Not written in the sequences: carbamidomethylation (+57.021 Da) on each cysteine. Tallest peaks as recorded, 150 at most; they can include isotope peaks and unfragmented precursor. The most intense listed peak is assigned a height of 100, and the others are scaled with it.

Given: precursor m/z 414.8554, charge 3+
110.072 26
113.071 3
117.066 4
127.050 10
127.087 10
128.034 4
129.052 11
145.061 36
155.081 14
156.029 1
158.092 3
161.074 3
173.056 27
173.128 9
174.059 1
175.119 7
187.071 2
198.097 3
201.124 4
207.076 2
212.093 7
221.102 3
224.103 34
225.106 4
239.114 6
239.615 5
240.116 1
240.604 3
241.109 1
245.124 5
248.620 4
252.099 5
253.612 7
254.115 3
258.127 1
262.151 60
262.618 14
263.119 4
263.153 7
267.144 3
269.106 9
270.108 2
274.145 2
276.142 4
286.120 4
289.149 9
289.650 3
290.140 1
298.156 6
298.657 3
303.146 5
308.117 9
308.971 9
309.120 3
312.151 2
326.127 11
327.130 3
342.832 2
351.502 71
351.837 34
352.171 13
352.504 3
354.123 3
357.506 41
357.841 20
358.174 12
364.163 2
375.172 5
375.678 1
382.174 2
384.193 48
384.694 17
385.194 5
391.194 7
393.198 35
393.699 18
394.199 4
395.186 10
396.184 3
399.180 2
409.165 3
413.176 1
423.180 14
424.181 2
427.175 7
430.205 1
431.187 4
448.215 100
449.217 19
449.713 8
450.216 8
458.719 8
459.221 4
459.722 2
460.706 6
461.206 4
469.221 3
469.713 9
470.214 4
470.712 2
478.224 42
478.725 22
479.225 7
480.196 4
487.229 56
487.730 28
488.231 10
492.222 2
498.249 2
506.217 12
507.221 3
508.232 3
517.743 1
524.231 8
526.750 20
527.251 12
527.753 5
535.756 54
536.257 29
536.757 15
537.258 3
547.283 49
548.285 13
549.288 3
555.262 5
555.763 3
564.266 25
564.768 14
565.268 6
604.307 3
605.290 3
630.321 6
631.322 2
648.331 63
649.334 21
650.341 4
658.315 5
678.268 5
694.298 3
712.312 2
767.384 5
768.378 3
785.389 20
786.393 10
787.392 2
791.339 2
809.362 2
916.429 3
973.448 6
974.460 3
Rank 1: N(deam)GPGMHTVGESR
Match probability: 99%
Cleavages seen: 11 of 11
Protein match: Beta,beta-carotene 15,15'-dioxygenase (BCO1, Q9HAY6)
Protein positions: 35-46
Species: Homo sapiens
Order not shown by the fragments: none
Explained peaks: 110.07 Imm-H | 127.09 internal-GP-CO | 145.06 a2 | 155.08 internal-GP | 156.03 b2-NH3 | 158.09 y1-NH3 | 173.06 b2 | 173.13 internal-TV-CO | 174.06 b2 M+1 | 175.12 y1 | 187.07 internal-GE | 201.12 internal-TV | 221.10 internal-HT-H2O | 239.11 internal-HT | 240.12 internal-HT M+1 | 245.12 y2-NH3 | 252.10 b3-H2O | 262.15 y2 | 263.15 y2 M+1 | 269.11 internal-MH | 270.11 internal-MH M+1 | 274.15 y5++ | 286.12 internal-PGM | 326.13 internal-GMH | 327.13 internal-GMH M+1 | 357.51 y10+++ | 357.84 y10+++ M+1 | 358.17 y10+++ M+2 | 384.19 y7-H2O++ | 384.69 y7-H2O++ M+1 | 385.19 y7-H2O++ M+2 | 391.19 y3 | 393.20 y7++ | 393.70 y7++ M+1 | 394.20 y7++ M+2 | 423.18 internal-PGMH | 424.18 internal-PGMH M+1 | 427.18 internal-GMHT | 430.21 y4-H2O | 431.19 y4-NH3 | 448.22 y4 | 449.22 y4 M+1 | 449.71 y8-H2O++ | 450.22 y8-H2O++ M+1 | 458.72 y8++ | 459.22 y8++ M+1 | 459.72 y8++ M+2 | 469.22 internal-MHTV | 478.22 y9-H2O++ | 478.73 y9-H2O++ M+1 | 479.23 y9-H2O++ M+2 | 487.23 y9++ | 487.73 y9++ M+1 | 488.23 y9++ M+2 | 524.23 internal-PGMHT | 526.75 y10-H2O++ | 527.25 y10-H2O++ M+1 | 527.75 y10-H2O++ M+2 | 535.76 y10++ | 536.26 y10++ M+1 | 536.76 y10++ M+2 | 537.26 y10++ M+3 | 547.28 y5 | 548.29 y5 M+1 | 549.29 y5 M+2 | 555.26 y11-H2O++ | 555.76 y11-H2O++ M+1 | 564.27 y11++ | 564.77 y11++ M+1 | 565.27 y11++ M+2 | 630.32 y6-H2O | 631.32 y6-H2O M+1 | 648.33 y6 | 649.33 y6 M+1 | 650.34 y6 M+2 | 678.27 b7-H2O | 767.38 y7-H2O | 785.39 y7 | 786.39 y7 M+1 | 787.39 y7 M+2 | 916.43 y8 | 973.45 y9

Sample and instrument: Sample: Homo sapiens. The protease here was trypsin. Peptides were fragmented with HCD.